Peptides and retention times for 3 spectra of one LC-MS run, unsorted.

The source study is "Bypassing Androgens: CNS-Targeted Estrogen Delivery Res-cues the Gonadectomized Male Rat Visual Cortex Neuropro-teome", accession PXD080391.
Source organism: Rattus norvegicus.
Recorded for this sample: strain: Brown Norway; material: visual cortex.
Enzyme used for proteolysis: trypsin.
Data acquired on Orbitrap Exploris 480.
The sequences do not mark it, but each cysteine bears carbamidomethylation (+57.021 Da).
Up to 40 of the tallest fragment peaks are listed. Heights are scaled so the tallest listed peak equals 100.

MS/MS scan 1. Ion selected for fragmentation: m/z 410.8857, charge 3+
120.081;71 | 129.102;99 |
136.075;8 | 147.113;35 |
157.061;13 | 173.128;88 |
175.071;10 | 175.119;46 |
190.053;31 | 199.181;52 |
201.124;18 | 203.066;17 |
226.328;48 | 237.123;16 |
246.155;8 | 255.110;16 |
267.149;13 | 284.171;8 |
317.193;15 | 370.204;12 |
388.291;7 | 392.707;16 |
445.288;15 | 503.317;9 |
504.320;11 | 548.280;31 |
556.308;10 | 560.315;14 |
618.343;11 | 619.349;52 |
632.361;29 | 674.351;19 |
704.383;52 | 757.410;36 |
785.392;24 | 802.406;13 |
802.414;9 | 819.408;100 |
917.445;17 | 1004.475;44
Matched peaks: a2 (199.181) | y1 (175.119) | y9 (1004.475) | y7-17 (785.392) | y6 (674.351) | y8 (917.445) | y7-18^2 (392.707) | y4 (445.288) | y3 (317.193) | y5 (560.315) | y7 (802.414) | y2 (246.155)
Assignment: LISDQNDKAAR [high, 99%]
RT: 18.0 min

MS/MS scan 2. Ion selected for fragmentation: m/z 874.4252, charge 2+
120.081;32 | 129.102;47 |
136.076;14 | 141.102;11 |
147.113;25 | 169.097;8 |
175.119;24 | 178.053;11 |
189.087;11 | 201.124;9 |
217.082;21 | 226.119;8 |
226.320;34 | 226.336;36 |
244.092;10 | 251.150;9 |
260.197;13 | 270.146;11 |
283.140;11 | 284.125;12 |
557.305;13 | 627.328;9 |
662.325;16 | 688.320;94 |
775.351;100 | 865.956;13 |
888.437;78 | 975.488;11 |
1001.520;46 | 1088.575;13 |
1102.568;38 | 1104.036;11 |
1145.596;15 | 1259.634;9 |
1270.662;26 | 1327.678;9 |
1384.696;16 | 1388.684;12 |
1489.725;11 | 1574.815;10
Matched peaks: y8 (775.351) | y7 (688.320) | y9 (888.437) | y10 (1001.520) | y11 (1102.568) | immonium F (120.081) | y13 (1270.662) | y1 (175.119) | b2 (217.082) | y15 (1384.696) | a2 (189.087) | int. GGPA (283.140) | int. PAT (270.146) | int. PA-28 (141.102) | y14 (1327.678) | int. LS (201.124) | int. PA (169.097) | int. GPA (226.119)
Assignment: SEFGGPATLLSPGGACAR [high, 99%]
RT: 66.1 min

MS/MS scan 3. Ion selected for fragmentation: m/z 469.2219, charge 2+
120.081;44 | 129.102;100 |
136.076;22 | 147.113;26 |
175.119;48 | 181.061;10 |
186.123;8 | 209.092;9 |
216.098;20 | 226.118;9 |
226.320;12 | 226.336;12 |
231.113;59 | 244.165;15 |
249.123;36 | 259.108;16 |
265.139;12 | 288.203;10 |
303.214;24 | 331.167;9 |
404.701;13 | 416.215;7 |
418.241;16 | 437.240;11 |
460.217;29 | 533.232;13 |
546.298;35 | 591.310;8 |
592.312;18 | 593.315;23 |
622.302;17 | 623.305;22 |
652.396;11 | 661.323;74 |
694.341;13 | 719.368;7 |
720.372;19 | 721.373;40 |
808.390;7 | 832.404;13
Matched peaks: y1-18 (129.102) | y5 (661.323) | immonium F (120.081) | a2 (249.123) | y4 (546.298) | parent-18^2 (460.217) | y1 (147.113) | y2 (303.214) | b2-18 (259.108) | y3 (418.241) | y6^2 (404.701) | y4-17^2 (265.139) | y5^2 (331.167) | y6 (808.390)
Assignment: EFDQDRK [high, 99%]
RT: 11.9 min